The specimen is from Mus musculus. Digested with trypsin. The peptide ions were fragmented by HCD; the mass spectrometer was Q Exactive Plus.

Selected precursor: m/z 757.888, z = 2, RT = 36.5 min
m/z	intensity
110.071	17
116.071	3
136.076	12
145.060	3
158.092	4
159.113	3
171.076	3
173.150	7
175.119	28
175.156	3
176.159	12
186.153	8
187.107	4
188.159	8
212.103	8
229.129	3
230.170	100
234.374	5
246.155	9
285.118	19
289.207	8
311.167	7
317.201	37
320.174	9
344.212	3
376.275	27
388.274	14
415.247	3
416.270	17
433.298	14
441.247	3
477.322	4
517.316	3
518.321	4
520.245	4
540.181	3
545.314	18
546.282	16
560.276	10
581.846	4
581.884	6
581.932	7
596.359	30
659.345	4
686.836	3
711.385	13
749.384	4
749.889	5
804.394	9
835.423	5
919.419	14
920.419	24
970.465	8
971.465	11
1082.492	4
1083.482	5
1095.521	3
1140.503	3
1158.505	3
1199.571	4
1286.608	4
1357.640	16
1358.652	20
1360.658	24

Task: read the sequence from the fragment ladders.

The precursor at m/z 757.888, charge 2+, has a neutral mass of 1513.761 Da.

y ladder from the C-terminus, baseline water + proton = 19.018:
y1 376.275: +357.257 = K(+229.16)
y2 433.298: +57.023 = G
y3 596.359: +163.061 = Y
y4 711.385: +115.026 = D
y(n) 970.465: +259.080 = a mass that would fit C(+57.02) + V, or M + Q
Final y -> MH+: 544.30 = a mass that would fit E + W, after taking off the terminal +229.16

Starting from a proton (1.007), the b series reads from the N-terminus:
b1 317.201: +316.194 = S with the terminal +229.16
b2 416.270: +99.069 = V
b3 545.314: +129.044 = E
b(n) 804.394: +259.080 = a mass that would fit C(+57.02) + V, or M + Q
b(n) 919.419: +115.025 = D
b(n) 1082.492: +163.073 = Y
What remains between the final b ion and the whole peptide (MH+, less water)? 414.27 = a mass that would fit G + K(+229.16)

Partial sequence: [TMT6plex]-SVE(259.080 Da)DYGK[TMT6plex].

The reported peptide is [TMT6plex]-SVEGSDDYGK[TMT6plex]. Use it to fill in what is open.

- GSD: calculated 259.080, observed 259.080
Peptide mass: 1513.767 Da (calculated).

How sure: high
Peaks accounted for: 136.076 immonium Y; 230.170 intact tag; 289.207 a1; 317.201 b1; 376.275 y1; 388.274 a2; 416.270 b2; 433.298 y2; 517.316 a3; 545.314 b3; 596.359 y3; 711.385 y4; 804.394 b6; 919.419 b7; 970.465 y7; 1082.492 b8